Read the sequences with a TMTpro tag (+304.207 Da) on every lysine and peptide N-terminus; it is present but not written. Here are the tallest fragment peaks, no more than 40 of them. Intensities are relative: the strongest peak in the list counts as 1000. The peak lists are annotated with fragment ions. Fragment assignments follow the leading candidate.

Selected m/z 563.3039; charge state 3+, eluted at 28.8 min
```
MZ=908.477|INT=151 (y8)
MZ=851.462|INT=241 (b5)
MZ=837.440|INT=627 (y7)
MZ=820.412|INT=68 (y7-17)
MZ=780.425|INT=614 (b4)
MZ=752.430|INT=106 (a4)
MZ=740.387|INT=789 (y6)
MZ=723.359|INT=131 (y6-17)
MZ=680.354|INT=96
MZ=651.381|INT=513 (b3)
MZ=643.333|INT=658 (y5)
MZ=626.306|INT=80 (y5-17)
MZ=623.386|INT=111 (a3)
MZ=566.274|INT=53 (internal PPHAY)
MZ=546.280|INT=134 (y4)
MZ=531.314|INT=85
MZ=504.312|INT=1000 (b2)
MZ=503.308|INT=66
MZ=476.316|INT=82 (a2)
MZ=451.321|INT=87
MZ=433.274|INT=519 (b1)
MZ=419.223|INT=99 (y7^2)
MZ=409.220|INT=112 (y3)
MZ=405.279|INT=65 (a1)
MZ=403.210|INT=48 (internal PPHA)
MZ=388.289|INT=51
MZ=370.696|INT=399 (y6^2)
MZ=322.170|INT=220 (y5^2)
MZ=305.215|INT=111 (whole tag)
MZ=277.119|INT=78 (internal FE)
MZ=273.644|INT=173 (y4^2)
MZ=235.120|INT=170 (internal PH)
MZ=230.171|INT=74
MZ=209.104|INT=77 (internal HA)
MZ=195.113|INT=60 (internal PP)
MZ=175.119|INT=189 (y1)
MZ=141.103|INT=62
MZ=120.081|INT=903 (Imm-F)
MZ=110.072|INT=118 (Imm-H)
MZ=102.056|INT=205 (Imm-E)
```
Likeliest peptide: QAFEAPPPHAYR
Probability: 99%
Monoisotopic mass: 1686.8803 Da
Intensity explained: 94%
Protein: Thyroid receptor-interacting protein 6 (Trip6, Q9Z1Y4)
Protein positions: 121-132
Species: Mus musculus

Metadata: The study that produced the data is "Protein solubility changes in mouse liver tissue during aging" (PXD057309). Species: Mus musculus. The sample: run type: fraction series; material: liver; fraction: 31. Digested with trypsin. Instrument: Orbitrap Exploris 480, HCD.